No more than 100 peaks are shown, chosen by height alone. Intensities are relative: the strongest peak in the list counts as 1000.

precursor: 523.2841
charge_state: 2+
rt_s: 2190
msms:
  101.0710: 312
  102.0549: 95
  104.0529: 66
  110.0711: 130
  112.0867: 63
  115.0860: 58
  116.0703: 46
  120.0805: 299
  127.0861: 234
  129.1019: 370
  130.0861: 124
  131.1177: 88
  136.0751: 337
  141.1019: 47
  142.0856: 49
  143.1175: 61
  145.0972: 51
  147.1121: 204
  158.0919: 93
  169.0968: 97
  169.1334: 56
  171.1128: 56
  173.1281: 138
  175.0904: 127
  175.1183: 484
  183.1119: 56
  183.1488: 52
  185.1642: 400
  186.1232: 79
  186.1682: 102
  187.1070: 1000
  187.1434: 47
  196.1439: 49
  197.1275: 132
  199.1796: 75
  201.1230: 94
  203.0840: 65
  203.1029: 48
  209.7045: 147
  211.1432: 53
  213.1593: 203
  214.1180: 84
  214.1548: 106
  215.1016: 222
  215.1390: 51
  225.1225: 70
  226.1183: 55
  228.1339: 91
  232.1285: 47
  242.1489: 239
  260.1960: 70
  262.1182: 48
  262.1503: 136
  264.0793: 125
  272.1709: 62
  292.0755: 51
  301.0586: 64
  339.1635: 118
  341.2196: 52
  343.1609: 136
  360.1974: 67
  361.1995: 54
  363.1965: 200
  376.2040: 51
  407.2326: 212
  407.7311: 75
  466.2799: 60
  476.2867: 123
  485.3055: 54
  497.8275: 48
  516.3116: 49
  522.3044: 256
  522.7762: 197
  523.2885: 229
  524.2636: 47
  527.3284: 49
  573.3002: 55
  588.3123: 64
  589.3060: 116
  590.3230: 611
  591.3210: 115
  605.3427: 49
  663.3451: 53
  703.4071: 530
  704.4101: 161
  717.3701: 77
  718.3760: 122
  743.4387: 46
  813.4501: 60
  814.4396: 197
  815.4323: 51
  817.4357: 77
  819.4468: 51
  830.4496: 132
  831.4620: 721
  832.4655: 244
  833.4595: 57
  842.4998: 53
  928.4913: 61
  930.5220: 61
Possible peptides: {"DVQLNLTSR": "secure, 99%"}
Modified residues: none | Elemental formula: C43H76N14O16 | Calculated monoisotopic mass: 1044.5564 Da | Share of listed intensity explained: 43% | Stretches of unproven order: D1-V2
Annotated peaks: 187.1070 (a2); 831.4620 (y7); 590.3230 (y5); 703.4071 (y6); 175.1183 (y1); 101.0710 (imm Q); 832.4655 (y7 13C); 215.1016 (b2); 407.2326 (y7-18(2+)); 363.1965 (y3); 814.4396 (y7-17); 704.4101 (y6 13C); 262.1503 (y2); 343.1609 (b3); 476.2867 (y4); 591.3210 (y5 13C); 158.0919 (y1-17); 407.7311 (y7-18(2+) 13C); 112.0867 (imm R-17); 813.4501 (y7-18); 573.3002 (y5-17); 341.2196 (int. VQL)

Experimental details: Enzymatic digestion was performed using trypsin. Instrument for these spectra: Q Exactive HF.